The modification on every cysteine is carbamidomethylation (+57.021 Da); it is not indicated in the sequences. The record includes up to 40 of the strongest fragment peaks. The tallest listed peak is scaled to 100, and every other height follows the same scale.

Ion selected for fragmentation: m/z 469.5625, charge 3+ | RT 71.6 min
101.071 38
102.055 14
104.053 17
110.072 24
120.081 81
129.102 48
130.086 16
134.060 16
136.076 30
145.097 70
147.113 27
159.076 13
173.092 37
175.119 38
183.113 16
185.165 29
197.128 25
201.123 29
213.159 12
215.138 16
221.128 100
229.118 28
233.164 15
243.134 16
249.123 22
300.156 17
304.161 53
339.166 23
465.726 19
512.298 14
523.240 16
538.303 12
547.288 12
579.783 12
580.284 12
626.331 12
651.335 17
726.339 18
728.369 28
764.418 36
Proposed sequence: TFLDAMTDHISR
Match probability: 99%
Modified residues: none
Formula: C60H95N17O20S
Monoisotopic mass: 1405.6660 Da
Mass error: -0.2 ppm
Backbone bonds with an ion: 6 of 11
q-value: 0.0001
Protein: Coiled-coil protein (GL50803_0091374, A8BY03)
Ion assignments:
175.119 y1+
512.298 y4+
728.369 y6+
465.726 y8++
523.240 y9++
579.783 y10++
249.123 b2+
221.128 a2+
300.156 int(LDA)
104.053 M immonium
110.072 H immonium
120.081 F immonium
580.284 y10++ 13C

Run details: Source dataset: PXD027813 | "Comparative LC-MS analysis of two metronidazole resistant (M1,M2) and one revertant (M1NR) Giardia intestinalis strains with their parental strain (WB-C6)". The sample derives from Giardia lamblia ATCC 50803. Experimental condition: material: trophozoite cells; medium: TYI-S-33; strain: WB-C6; genotype: parental, metronidazole sensitive. The peptides come from proteins digested with trypsin. Instrument: Q Exactive Plus; fragmentation: HCD.